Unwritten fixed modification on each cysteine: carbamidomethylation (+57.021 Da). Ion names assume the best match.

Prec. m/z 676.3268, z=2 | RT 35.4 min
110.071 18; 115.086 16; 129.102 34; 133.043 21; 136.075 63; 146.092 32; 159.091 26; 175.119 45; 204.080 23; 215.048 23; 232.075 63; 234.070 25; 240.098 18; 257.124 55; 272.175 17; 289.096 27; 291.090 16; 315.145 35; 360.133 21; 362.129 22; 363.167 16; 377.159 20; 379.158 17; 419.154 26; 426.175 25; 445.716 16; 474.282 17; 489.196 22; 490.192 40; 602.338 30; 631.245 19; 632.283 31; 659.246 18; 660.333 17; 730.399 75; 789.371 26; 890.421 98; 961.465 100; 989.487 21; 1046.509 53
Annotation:
- a2, 115.09
- imm Y, 136.08
- y1, 175.12
- b4, 363.17
- y7^2, 445.72
- y5, 660.33
- y6, 789.37
- y7, 890.42
- y8, 989.49
- y9, 1046.51
Candidate sequences:
#1 AAYGVTEEEAK(+27.99)R, 85%
Modifications: formylation on K11
Monoisotopic mass: 1350.6416 Da
Mass error: -1.9 ppm
Cleavages seen: 6 of 11
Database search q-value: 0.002
Precursor neutral mass: 1350.639 Da
Stretches of unproven order: A1-Y3, E8-K11

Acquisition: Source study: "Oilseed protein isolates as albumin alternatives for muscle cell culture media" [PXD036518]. Sample details: organism: Brassica napus; material: rapeseed protein isolate; extract: alkaline extraction, acid precipitation, soluble at pH 7.2, ultrafiltration 3 kDa. Protease: trypsin. For these measurements the instrument was Orbitrap Exploris 480 and fragmentation was done by HCD.